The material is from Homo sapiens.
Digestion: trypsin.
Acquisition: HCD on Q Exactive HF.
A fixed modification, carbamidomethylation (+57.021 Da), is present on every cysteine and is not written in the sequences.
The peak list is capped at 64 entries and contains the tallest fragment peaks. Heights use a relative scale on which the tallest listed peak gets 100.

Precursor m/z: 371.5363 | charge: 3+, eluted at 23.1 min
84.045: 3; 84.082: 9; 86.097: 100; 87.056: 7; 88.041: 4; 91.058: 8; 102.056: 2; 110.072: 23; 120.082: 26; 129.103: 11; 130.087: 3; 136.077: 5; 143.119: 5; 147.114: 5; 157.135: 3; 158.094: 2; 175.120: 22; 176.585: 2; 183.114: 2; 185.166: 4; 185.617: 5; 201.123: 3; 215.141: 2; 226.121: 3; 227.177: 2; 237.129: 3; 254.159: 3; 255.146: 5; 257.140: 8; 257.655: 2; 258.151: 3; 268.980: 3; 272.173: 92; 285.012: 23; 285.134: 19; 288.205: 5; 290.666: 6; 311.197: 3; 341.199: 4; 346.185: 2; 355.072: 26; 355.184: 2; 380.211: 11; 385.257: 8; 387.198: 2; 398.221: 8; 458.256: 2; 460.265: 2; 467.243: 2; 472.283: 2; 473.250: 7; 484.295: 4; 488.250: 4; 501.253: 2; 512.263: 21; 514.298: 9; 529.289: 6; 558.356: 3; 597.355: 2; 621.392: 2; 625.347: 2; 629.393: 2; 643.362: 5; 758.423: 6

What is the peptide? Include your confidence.
HFLNITDPR
Chance of being right: 99%

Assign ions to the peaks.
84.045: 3 unassigned; 84.082: 9 unassigned; 86.097: 100 imm L/I; 87.056: 7 imm N; 88.041: 4 imm D; 91.058: 8 unassigned; 102.056: 2 unassigned; 110.072: 23 imm H; 120.082: 26 imm F; 129.103: 11 unassigned; 130.087: 3 unassigned; 136.077: 5 unassigned; 143.119: 5 unassigned; 147.114: 5 unassigned; 157.135: 3 unassigned; 158.094: 2 y1-17; 175.120: 22 y1; 176.585: 2 unassigned; 183.114: 2 unassigned; 185.166: 4 unassigned; 185.617: 5 unassigned; 201.123: 3 unassigned; 215.141: 2 int. IT; 226.121: 3 unassigned; 227.177: 2 unassigned; 237.129: 3 unassigned; 254.159: 3 unassigned; 255.146: 5 y2-17; 257.140: 8 a2; 257.655: 2 unassigned; 258.151: 3 unassigned; 268.980: 3 unassigned; 272.173: 92 y2; 285.012: 23 unassigned; 285.134: 19 b2; 288.205: 5 unassigned; 290.666: 6 unassigned; 311.197: 3 unassigned; 341.199: 4 unassigned; 346.185: 2 unassigned; 355.072: 26 unassigned; 355.184: 2 b6-17(2+); 380.211: 11 b3-18; 385.257: 8 unassigned; 387.198: 2 y3; 398.221: 8 b3; 458.256: 2 unassigned; 460.265: 2 unassigned; 467.243: 2 unassigned; 472.283: 2 unassigned; 473.250: 7 unassigned; 484.295: 4 unassigned; 488.250: 4 y4; 501.253: 2 unassigned; 512.263: 21 b4; 514.298: 9 unassigned; 529.289: 6 unassigned; 558.356: 3 unassigned; 597.355: 2 a5; 621.392: 2 unassigned; 625.347: 2 b5; 629.393: 2 unassigned; 643.362: 5 unassigned; 758.423: 6 unassigned

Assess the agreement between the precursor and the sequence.
That is an error of +8.6 ppm, since the calculated m/z is 371.5331.

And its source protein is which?
Sideroflexin-2 (SFXN2, Q96NB2), residues 26 to 34.

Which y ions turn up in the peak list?
y1, y2, y3 and y4.